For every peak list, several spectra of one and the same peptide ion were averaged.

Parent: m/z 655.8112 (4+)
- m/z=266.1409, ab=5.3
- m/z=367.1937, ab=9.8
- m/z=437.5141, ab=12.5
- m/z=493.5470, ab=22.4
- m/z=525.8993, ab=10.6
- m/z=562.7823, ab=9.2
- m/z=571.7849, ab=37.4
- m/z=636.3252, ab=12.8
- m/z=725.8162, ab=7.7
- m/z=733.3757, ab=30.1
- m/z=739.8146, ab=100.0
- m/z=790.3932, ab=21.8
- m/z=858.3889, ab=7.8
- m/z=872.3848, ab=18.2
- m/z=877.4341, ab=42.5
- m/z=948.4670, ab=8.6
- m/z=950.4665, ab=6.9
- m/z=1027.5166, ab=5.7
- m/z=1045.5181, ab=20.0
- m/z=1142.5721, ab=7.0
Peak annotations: y5 = 636.3252, y6 +P = 733.3757, y6^2 = 367.1937, y7 +G = 790.3932, y8 +S = 877.4341, y9 +A = 948.4670, y10 +P = 1045.5181, y11 +P = 1142.5721, y11^2 = 571.7849, b10^3 = 437.5141, b12^2 +PA = 739.8146, b12^3 = 493.5470, b13^3 +P = 525.8993, b15^2 +PA = 872.3848, y10-H2O = 1027.5166, y11-H2O^2 = 562.7823
Best candidate: [Acetyl]-SWFGHHHHNQPAPPASGPN[Deamidated]QVFK (more likely than not); alternatively [Acetyl]-SWFGHHHHNQPAPPASGPNQ[Deamidated]VFK (less likely)

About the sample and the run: Sampled organism(s): Zea mays. Ions fragmented via CID.